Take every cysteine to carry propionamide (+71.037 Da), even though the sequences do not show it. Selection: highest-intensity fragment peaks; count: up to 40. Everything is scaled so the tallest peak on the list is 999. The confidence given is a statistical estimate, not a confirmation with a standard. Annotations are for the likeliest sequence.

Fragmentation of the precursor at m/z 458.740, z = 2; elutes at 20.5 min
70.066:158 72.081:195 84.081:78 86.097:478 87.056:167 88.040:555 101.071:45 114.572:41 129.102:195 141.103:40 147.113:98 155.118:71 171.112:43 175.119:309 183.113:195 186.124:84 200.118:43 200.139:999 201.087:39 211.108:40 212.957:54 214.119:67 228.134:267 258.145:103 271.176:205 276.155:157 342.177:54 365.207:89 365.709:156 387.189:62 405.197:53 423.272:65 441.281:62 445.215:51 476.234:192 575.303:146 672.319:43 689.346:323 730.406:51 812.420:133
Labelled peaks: 147.113: y1, 276.155: y2, 405.197: y3, 476.234: y4, 575.303: y5, 689.346: y6, 228.134: b2, 342.177: b3, 129.102: y1-H2O, 258.145: y2-H2O, 387.189: y3-H2O, 672.319: y6-NH3, 211.108: b2-NH3, 87.056: a1, 200.139: a2, 171.112: int(VA), 186.124: int(NV-CO), 201.087: int(AE), 214.119: int(NV), 72.081: imm(V), 84.081: imm(K-NH3), 86.097: imm(L/I)
Candidate peptides: {"NLNVAEEK": 0.99}
Modified residues: none
Formula: C38H65N11O15
Theoretical neutral mass: 915.4662 Da
Explained intensity: 63%
Cleavages seen: 6 of 7
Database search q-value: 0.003
From protein: Superoxide dismutase [Mn], mitochondrial (SOD2, P41976)
Position in protein: 61-68
Measured neutral mass: 915.465 Da
Cleavage: one end was not made by the enzyme
Order not fixed by the main ion series: N1-L2

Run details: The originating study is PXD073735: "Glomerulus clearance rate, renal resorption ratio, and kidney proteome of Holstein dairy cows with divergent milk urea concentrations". The biological source of the sample is Bos taurus. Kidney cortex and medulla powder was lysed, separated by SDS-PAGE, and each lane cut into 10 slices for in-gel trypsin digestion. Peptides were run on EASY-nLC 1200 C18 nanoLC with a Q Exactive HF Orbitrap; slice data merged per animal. Experimental condition: strain: German Holstein; material: kidney cortex and medulla; medium: total mixed ration, 15% crude protein. The digesting enzyme was trypsin. The peptides were measured on Q Exactive HF.